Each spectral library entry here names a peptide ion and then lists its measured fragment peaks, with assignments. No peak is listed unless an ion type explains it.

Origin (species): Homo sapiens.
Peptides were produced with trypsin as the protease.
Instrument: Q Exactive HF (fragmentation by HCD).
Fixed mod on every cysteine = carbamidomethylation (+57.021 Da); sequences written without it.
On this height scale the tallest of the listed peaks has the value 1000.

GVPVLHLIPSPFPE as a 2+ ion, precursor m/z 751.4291
m/z = 110.071 RelativeIntensity = 15 annotation = imm H; m/z = 120.081 RelativeIntensity = 75 annotation = imm F; m/z = 129.102 RelativeIntensity = 66 annotation = a2; m/z = 148.060 RelativeIntensity = 21 annotation = y1;
m/z = 157.097 RelativeIntensity = 15 annotation = b2; m/z = 169.133 RelativeIntensity = 13 annotation = int VP-CO; m/z = 185.092 RelativeIntensity = 15 annotation = int PS; m/z = 197.128 RelativeIntensity = 18 annotation = int VP;
m/z = 227.102 RelativeIntensity = 26 annotation = y2-H2O; m/z = 245.113 RelativeIntensity = 1000 annotation = y2; m/z = 251.150 RelativeIntensity = 21 annotation = int LH; m/z = 254.151 RelativeIntensity = 13 annotation = b3;
m/z = 342.182 RelativeIntensity = 18 annotation = int PFP; m/z = 364.233 RelativeIntensity = 31 annotation = int LHL; m/z = 392.180 RelativeIntensity = 20 annotation = y3; m/z = 429.213 RelativeIntensity = 35 annotation = int PSPF;
m/z = 447.271 RelativeIntensity = 24 annotation = int PVLH; m/z = 466.303 RelativeIntensity = 11 annotation = b5; m/z = 489.234 RelativeIntensity = 41 annotation = y4; m/z = 560.355 RelativeIntensity = 63 annotation = int PVLHL;
m/z = 575.367 RelativeIntensity = 11 annotation = a6; m/z = 603.363 RelativeIntensity = 42 annotation = b6; m/z = 673.317 RelativeIntensity = 52 annotation = y6; m/z = 673.438 RelativeIntensity = 93 annotation = int PVLHLI;
m/z = 688.448 RelativeIntensity = 25 annotation = a7; m/z = 716.444 RelativeIntensity = 128 annotation = b7; m/z = 801.537 RelativeIntensity = 28 annotation = a8; m/z = 829.529 RelativeIntensity = 193 annotation = b8;
m/z = 995.594 RelativeIntensity = 19 annotation = b10-H2O; m/z = 1013.611 RelativeIntensity = 16 annotation = b10; m/z = 1229.736 RelativeIntensity = 16 annotation = a12; m/z = 1257.740 RelativeIntensity = 65 annotation = b12
Posterior probability: 0.90

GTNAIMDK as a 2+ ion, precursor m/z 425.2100
m/z = 74.061 RelativeIntensity = 281 annotation = imm T; m/z = 84.082 RelativeIntensity = 511 annotation = imm K-NH3; m/z = 86.097 RelativeIntensity = 1000 annotation = imm L/I; m/z = 87.056 RelativeIntensity = 453 annotation = imm N;
m/z = 88.040 RelativeIntensity = 156 annotation = imm D; m/z = 104.054 RelativeIntensity = 122 annotation = imm M; m/z = 129.102 RelativeIntensity = 667 annotation = y1-H2O; m/z = 130.087 RelativeIntensity = 328 annotation = y1-NH3;
m/z = 131.082 RelativeIntensity = 620 annotation = a2; m/z = 141.066 RelativeIntensity = 263 annotation = b2-H2O; m/z = 147.113 RelativeIntensity = 511 annotation = y1; m/z = 158.093 RelativeIntensity = 142 annotation = int NA-CO;
m/z = 159.077 RelativeIntensity = 401 annotation = b2; m/z = 186.088 RelativeIntensity = 192 annotation = int NA; m/z = 198.087 RelativeIntensity = 82 annotation = int TN-H2O; m/z = 216.098 RelativeIntensity = 102 annotation = int TN;
m/z = 255.109 RelativeIntensity = 73 annotation = b3-H2O; m/z = 262.141 RelativeIntensity = 445 annotation = y2; m/z = 273.118 RelativeIntensity = 75 annotation = b3; m/z = 299.172 RelativeIntensity = 223 annotation = int NAI;
m/z = 344.157 RelativeIntensity = 82 annotation = b4; m/z = 393.181 RelativeIntensity = 731 annotation = y3; m/z = 416.207 RelativeIntensity = 60 annotation = precursor-H2O²⁺; m/z = 506.267 RelativeIntensity = 290 annotation = y4;
m/z = 577.301 RelativeIntensity = 221 annotation = y5; m/z = 674.317 RelativeIntensity = 132 annotation = y6-NH3; m/z = 691.345 RelativeIntensity = 262 annotation = y6
Posterior probability: 0.99

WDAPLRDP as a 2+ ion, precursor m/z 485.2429
m/z = 159.091 RelativeIntensity = 1000 annotation = imm W; m/z = 299.170 RelativeIntensity = 89 annotation = y5²⁺; m/z = 302.115 RelativeIntensity = 344 annotation = b2; m/z = 387.198 RelativeIntensity = 67 annotation = y3;
m/z = 500.283 RelativeIntensity = 84 annotation = y4; m/z = 597.334 RelativeIntensity = 968 annotation = y5; m/z = 651.341 RelativeIntensity = 192 annotation = y6-NH3; m/z = 668.369 RelativeIntensity = 836 annotation = y6;
m/z = 783.397 RelativeIntensity = 471 annotation = y7
Posterior probability: 0.99